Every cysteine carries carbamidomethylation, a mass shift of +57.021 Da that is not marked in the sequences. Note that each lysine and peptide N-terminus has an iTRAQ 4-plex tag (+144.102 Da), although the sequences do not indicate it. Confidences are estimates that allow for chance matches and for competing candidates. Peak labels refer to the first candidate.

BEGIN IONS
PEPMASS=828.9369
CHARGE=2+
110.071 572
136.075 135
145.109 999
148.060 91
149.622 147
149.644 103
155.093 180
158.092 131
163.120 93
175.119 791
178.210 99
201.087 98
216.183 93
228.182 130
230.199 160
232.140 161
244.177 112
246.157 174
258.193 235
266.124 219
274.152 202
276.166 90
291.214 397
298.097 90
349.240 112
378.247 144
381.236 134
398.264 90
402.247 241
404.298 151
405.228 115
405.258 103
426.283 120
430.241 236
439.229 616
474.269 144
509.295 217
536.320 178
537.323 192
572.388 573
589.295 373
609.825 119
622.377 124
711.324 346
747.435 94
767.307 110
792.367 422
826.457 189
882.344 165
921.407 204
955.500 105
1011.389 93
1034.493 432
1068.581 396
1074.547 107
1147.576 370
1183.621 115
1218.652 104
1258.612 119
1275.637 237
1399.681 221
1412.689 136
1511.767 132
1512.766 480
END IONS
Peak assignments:
mz,ion
136.075,imm. Y
145.109,cleaved tag
158.092,y1-17
175.119,y1
230.199,a1
258.193,b1
276.166,y2
439.229,y3
474.269,b3
589.295,b4
609.825,b8^2+
826.457,y5
955.500,y6
1068.581,y7
1183.621,y8
1218.652,b8
1399.681,y10
Candidate sequences:
1. LSEDLEKDYTR | 0.99
Mods: only the fixed ones
Formula: C66[13C]6H117N17[15N]2O25
Calculated monoisotopic mass: 1655.8610 Da
Error: -1.1 ppm
Cleavages seen: 8 of 10
Source protein: Testis-specific expressed protein 55 (Tex55, A6X8Z9)
Organism: Mus musculus
Precursor neutral mass: 1655.859 Da

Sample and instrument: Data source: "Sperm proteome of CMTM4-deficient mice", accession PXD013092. The origin of the sample is Mus musculus. The sample: material: sperm; itraq mix: Cmtm4 knockout and wild type. Peptides were generated by digestion with trypsin. MS instrument: Q Exactive.